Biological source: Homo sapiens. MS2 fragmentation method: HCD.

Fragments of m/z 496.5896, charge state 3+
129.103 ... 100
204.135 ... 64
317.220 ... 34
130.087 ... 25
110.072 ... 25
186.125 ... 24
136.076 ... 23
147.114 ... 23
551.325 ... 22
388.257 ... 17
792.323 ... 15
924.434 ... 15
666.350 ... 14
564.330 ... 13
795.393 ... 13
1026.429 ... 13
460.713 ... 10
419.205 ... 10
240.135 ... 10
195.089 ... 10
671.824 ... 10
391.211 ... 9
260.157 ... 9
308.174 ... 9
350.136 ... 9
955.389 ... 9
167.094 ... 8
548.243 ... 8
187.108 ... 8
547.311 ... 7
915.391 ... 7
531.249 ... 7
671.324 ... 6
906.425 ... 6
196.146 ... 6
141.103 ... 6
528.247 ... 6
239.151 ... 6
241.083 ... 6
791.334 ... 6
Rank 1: KQLGHEEDYALGK 99%
PTMs: none
Calculated mass: 1486.7416 Da
Measured neutral mass: 1486.747 Da
Order not fixed by the main ion series: K1-G4
Interpreted peaks: 110.072 = immonium H, 129.103 = y1-H2O, 130.087 = y1-NH3, 136.076 = immonium Y, 147.114 = y1, 167.094 = internal GH-CO, 186.125 = y2-H2O, 187.108 = y2-NH3, 195.089 = internal GH, 204.135 = y2, 239.151 = b2-H2O, 240.135 = b2-NH3, 308.174 = internal LGH, 317.220 = y3, 350.136 = internal DYA, 388.257 = y4, 460.713 = b8-NH3^2, 531.249 = y9^2, 551.325 = y5, 564.330 = b5, 666.350 = y6, 671.324 = b12^2, 671.824 = y12-NH3^2, 795.393 = y7, 906.425 = y8-H2O, 924.434 = y8